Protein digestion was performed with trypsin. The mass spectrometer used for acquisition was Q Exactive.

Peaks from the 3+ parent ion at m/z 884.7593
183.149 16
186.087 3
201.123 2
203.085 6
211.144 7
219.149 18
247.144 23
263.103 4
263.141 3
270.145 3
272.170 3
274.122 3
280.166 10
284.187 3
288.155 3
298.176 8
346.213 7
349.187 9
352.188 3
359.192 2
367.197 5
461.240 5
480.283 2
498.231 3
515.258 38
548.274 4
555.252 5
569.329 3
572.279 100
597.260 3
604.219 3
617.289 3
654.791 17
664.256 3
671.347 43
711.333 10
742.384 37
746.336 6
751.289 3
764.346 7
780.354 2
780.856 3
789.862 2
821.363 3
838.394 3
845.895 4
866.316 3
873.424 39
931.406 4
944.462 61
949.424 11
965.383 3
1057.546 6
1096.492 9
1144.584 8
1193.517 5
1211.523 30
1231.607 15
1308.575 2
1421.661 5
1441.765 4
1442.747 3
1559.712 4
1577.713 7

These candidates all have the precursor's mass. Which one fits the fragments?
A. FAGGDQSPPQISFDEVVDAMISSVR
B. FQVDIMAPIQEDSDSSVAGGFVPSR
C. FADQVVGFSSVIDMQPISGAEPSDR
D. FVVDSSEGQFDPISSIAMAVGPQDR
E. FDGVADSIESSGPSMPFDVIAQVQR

D, peptide FVVDSSEGQFDPISSIAMAVGPQDR.

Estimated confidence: confident, 99%
Labelled peaks: 572.279 y5; 944.462 y9; 671.347 y6; 873.424 y8; 515.258 y4; 742.384 y7; 1211.523 b11; 247.144 b2; 219.149 a2; 183.149 internal-PI-CO; 1231.607 y12; 949.424 b9; 280.166 internal-PIS-H2O; 1096.492 b10; 298.176 internal-PIS; 1144.584 y11; 346.213 b3; 211.144 internal-PI; 764.346 b7; 1577.713 b15-H2O; 1057.546 y10; 746.336 b7-H2O; 203.085 internal-AM; 555.252 y5-NH3; 1421.661 b13; 1193.517 b11-H2O; 461.240 b4; 263.103 internal-FD; 548.274 b5; 270.145 internal-ISS-H2O; 274.122 internal-AMA; 498.231 y4-NH3; 617.289 b6-H2O; 186.087 internal-GQ; 569.329 internal-PISSIA; 288.155 internal-ISS; 821.363 b8; 1308.575 b12; 359.192 internal-SSIA; 201.123 internal-IS